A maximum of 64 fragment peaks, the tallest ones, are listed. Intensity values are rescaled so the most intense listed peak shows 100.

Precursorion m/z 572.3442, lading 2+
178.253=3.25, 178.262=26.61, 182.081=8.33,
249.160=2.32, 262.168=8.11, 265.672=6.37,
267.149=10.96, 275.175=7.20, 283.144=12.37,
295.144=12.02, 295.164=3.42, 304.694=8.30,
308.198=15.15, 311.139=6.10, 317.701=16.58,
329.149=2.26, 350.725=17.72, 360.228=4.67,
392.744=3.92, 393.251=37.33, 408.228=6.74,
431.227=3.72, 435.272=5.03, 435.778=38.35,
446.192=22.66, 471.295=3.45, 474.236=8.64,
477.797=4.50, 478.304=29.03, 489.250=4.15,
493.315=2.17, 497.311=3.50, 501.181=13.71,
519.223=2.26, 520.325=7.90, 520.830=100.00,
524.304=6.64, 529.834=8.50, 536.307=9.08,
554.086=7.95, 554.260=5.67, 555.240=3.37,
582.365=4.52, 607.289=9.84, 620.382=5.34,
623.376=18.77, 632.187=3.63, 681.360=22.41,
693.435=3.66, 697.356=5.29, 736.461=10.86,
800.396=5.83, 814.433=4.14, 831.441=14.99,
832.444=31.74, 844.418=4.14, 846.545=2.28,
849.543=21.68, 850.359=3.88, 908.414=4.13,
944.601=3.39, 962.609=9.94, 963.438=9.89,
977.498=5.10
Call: FFLIVKTLY [firm]
Elemental formula: C60H90N10O12
Monoisotopic mass: 1142.6740 Da
Precursor error: -0.1 ppm
Share of listed intensity explained: 17%
Species: Homo sapiens
Stretches of unproven order: K6-T7
Assignments: 182.081 y1 | 267.149 a2 | 295.144 b2 | 295.164 y2 | 408.228 b3 | 524.304 y4 | 620.382 b5 | 623.376 y5 | 736.461 y6 | 849.543 y7 | 944.601 b8-H2O | 962.609 b8

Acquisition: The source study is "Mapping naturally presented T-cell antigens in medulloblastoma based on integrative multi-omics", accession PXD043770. The sample originates from Homo sapiens. The experiment did not involve protease digestion of the sample. MS2 spectra: CID, acquired on Orbitrap Fusion Lumos.